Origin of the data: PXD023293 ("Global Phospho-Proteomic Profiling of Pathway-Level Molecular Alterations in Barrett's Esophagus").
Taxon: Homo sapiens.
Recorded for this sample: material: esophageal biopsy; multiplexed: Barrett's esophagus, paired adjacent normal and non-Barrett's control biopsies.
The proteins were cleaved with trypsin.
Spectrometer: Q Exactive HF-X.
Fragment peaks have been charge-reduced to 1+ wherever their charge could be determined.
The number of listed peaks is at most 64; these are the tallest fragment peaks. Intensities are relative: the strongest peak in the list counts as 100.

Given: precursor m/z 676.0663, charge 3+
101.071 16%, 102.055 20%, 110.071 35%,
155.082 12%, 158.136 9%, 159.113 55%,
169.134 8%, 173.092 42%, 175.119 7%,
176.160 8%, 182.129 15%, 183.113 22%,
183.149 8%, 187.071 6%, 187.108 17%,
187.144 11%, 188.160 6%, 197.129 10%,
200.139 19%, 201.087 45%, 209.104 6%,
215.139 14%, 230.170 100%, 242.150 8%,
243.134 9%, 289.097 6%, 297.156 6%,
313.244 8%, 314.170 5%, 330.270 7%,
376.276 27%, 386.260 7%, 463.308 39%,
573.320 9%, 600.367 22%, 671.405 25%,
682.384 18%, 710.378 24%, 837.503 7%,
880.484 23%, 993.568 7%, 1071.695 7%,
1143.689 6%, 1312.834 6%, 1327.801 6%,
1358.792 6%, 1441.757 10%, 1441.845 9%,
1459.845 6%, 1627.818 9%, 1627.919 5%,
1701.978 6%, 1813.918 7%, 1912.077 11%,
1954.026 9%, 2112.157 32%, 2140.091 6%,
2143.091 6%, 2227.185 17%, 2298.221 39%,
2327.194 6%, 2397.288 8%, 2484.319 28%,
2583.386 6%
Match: [+229.1629]-GGQTHLGLPVFNTVK[+229.1629]
Chance of being right: 90%
Mods: a TMT 6/10/11-plex tag on the N-terminus and a TMT 6/10/11-plex tag on K15; Theoretical neutral mass: 2025.1777 Da; Error: -0.3 ppm; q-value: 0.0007; Protein's organism: Homo sapiens; Residues the ladder does not order: G1-T4, L6-G7, P9-V10, F11-V14
Peak identities: 101.071 (imm(Q)); 110.071 (imm(H)); 230.170 (cleaved tag); 376.276 (y1+); 573.320 (b4+); 682.384 (a5+); 710.378 (b5+); 837.503 (y5+); 880.484 (b7+); 993.568 (b8+)